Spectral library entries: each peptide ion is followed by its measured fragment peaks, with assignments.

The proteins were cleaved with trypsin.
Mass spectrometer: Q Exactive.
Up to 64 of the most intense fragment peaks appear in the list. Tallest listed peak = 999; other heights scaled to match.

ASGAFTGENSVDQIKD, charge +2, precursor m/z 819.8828
120.081 | 238 imm F
129.102 | 290
138.055 | 161
141.066 | 72 b2-H2O
156.077 | 58
157.133 | 80
168.065 | 59
175.119 | 76
185.128 | 75
186.076 | 115
187.108 | 64 internal SV
198.088 | 398 b3-H2O
201.123 | 58
204.087 | 166
213.087 | 89
215.140 | 72
216.098 | 361 b3
217.118 | 75
221.129 | 95 internal FT-CO
227.103 | 62
229.118 | 107
231.113 | 60 internal FT-H2O
241.082 | 88
244.092 | 216 internal EN
244.130 | 66 y2-H2O
245.077 | 70
245.113 | 107 y2-NH3
249.123 | 95 internal FT
259.093 | 58
259.140 | 243 a4
261.155 | 56
262.140 | 351 y2
269.124 | 63 b4-H2O
287.135 | 217 b4
306.145 | 68 internal FTG
342.130 | 125
343.161 | 66 internal VDQ
344.145 | 58
357.177 | 62 internal DQI
360.140 | 131
370.172 | 92
389.182 | 65
406.208 | 169
473.224 | 72
485.260 | 81
486.256 | 66 y4-NH3
503.283 | 80 y4
517.240 | 95 b6-H2O
615.730 | 65
618.309 | 212 y5
631.259 | 69
667.672 | 67
751.344 | 71
771.189 | 70
804.406 | 140 y7
918.453 | 143 y8
940.876 | 87
977.578 | 85
1086.511 | 98 y10-H2O
1104.521 | 870 y10
1189.525 | 121
1205.562 | 999 y11
1352.631 | 582 y12
1373.413 | 138
P(correct): 99%